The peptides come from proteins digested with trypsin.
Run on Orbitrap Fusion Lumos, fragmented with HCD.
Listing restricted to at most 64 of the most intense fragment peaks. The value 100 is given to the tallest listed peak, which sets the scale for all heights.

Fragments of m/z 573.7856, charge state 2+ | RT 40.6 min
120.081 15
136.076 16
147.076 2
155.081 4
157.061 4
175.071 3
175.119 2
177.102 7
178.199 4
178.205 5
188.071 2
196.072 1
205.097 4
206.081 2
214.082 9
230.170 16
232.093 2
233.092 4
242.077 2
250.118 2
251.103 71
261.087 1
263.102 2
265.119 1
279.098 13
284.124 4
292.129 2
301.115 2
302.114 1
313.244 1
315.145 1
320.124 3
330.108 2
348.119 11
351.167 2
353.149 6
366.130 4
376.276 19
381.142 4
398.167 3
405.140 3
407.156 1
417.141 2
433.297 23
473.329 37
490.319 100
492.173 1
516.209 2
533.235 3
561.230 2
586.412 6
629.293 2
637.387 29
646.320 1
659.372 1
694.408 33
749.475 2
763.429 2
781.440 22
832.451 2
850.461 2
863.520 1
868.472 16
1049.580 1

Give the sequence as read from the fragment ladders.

The precursor at m/z 573.7856, charge 2+, has a neutral mass of 1145.557 Da.

y series, reading in from the C-terminus, initial value water plus a proton (19.018):
y1 376.276: +357.258 = K(+229.16)
y2 433.297: +57.021 = G
y3 490.319: +57.022 = G
y4 637.387: +147.068 = F
y5 694.408: +57.021 = G
y6 781.440: +87.032 = S
y7 868.472: +87.032 = S
Delta (MH+ - last y): 278.09 = maybe D + Y, or F + M, or M + M(+15.99); order not shown

Starting from a proton (1.007), the b series reads from the N-terminus:
b2 279.098: +278.091 = maybe D + Y, or F + M, or M + M(+15.99); order not shown
b3 366.130: +87.032 = S

Sequence with mass gaps: <278.091>SSGFGGK[TMT6plex].

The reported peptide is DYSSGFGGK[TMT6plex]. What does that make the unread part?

278.091: DY, 278.090 by calculation
Whole peptide: calculated 1145.556 Da, measured 1145.557.

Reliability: 0.99
Ions assigned:
- 376.28: y1
- 433.30: y2
- 490.32: y3
- 637.39: y4
- 694.41: y5
- 781.44: y6
- 868.47: y7
- 279.10: b2
- 366.13: b3
- 763.43: y6-18
- 850.46: y7-18
- 261.09: b2-18
- 348.12: b3-18
- 492.17: b5-18
- 251.10: a2
- 147.08: int(SS-28)
- 157.06: int(SS-18)
- 175.07: int(SS)
- 177.10: int(GF-28)
- 205.10: int(GF)
- 214.08: int(SSG-18)
- 232.09: int(SSG)
- 292.13: int(SGF)
- 120.08: immonium F
- 136.08: immonium Y
- 230.17: whole tag